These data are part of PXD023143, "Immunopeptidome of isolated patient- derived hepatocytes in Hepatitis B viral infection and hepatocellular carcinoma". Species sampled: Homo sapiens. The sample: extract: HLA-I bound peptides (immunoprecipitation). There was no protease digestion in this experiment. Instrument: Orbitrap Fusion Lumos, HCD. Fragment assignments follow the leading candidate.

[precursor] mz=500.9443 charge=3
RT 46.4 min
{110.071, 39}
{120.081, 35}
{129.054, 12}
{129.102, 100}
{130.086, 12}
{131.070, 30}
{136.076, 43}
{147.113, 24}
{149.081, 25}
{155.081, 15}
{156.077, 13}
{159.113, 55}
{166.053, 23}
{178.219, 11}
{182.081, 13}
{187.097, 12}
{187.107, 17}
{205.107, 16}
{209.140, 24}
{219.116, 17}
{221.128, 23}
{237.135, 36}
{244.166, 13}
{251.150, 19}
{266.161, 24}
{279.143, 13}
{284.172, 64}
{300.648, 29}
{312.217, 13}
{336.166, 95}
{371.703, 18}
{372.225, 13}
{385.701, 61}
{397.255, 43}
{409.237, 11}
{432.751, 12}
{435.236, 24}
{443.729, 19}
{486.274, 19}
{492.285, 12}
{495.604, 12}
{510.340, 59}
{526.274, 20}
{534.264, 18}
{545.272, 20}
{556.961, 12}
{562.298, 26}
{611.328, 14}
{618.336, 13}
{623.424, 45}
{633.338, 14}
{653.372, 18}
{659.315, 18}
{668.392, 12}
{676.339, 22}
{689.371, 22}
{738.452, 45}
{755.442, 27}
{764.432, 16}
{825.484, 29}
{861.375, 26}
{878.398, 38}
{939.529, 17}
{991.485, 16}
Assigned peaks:
  147.113 y1
  284.172 y2
  397.255 y3
  510.340 y4
  623.424 y5
  312.217 y5++
  738.452 y6
  825.484 y7
  939.529 y8
  562.298 b5
  676.339 b6
  878.398 b8
  991.485 b9
  129.102 y1-H2O
  130.086 y1-NH3
  266.161 y2-H2O
  545.272 b5-NH3
  659.315 b6-NH3
  861.375 b8-NH3
  110.071 imm. H
  120.081 imm. F
Top candidate: KTFGQNSDLLIHK, 0.99
Modifications: none
Elemental formula: C67H109N19O20
Calculated monoisotopic mass: 1499.8096 Da
Bonds covered: 8 of 12
Precursor neutral mass: 1499.811 Da